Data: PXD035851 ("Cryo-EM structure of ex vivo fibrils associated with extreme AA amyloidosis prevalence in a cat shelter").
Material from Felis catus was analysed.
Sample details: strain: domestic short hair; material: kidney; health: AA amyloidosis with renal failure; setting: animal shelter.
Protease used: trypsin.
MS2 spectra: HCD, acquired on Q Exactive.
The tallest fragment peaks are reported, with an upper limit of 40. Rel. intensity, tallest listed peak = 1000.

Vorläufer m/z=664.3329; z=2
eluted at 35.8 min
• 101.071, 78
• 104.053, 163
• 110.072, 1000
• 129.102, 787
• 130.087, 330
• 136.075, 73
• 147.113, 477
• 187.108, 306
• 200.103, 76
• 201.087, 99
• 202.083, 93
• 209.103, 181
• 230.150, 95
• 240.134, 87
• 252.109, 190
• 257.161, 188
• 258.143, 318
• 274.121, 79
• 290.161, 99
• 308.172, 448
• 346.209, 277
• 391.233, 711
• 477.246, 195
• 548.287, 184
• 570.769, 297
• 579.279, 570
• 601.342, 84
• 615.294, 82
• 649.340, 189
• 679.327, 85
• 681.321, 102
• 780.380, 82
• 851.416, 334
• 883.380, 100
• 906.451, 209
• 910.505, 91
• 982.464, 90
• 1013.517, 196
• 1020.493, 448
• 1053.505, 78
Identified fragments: {"147.11": "y(1)", "346.21": "y(3)", "477.25": "y(4)", "548.29": "y(5)", "679.33": "y(6)", "906.45": "y(8)", "1020.49": "y(9)", "579.28": "y(10)(2+)", "308.17": "b(3)", "649.34": "b(6)", "780.38": "b(7)", "851.42": "b(8)", "982.46": "b(9)", "1053.51": "b(10)", "129.10": "y(1)-18", "130.09": "y(1)-17", "257.16": "y(2)-18", "258.14": "y(2)-17", "570.77": "y(10)-17(2+)", "290.16": "b(3)-18", "200.10": "int AQ", "209.10": "int AH", "252.11": "int HN", "274.12": "int AMA", "101.07": "imm Q", "104.05": "imm M", "110.07": "imm H"}
Rank 1: VAHNNLMAMAQK
Reliability: almost certain
Formula: C55H94N18O16S2
Error: -1.8 ppm
Intensity explained: 78%
From protein: C4a anaphylatoxin (A0ABI7YU38)
Location: 1316-1327
Organism: Felis catus
Residues whose order the peaks leave open: V1-A2, N5-L6